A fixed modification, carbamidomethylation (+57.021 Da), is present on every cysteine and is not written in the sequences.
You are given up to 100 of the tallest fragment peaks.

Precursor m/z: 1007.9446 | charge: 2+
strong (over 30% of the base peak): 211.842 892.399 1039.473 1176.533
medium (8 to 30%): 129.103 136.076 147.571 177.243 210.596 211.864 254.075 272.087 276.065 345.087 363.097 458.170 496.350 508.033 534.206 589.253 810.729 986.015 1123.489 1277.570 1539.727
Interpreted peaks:
y1-H2O+	129.103
immonium Y	136.076
b2+	276.065
b3-H2O+	345.087
b3+	363.097
b4-H2O+	458.170
y7+	892.399
y8+	1039.473
b9+	1123.489
y9+	1176.533
y10+	1277.570
y12+	1539.727
Best candidate: DCSIYVTHFPCLNCTK (fairly high)
Chemical formula: C86H131N23O27S3
Mass error: -0.0 ppm
Explained intensity: 63%
Bonds covered: 7 of 15
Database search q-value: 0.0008
Source protein: dCMP deaminase (CD630_18990, Q187L0)
Residues: 94-109
Protein's organism: Clostridioides difficile
Order not shown by the fragments: D1-C2, Y5-V6, P10-K16

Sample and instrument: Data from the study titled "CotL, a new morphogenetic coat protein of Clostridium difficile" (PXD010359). The biological material was derived from Clostridioides difficile 630. Sample conditions: strain: 630; material: spores; extract: total spore proteins, urea 8 M. The proteins were cleaved with trypsin. Note that the data were acquired on Q Exactive HF with HCD fragmentation.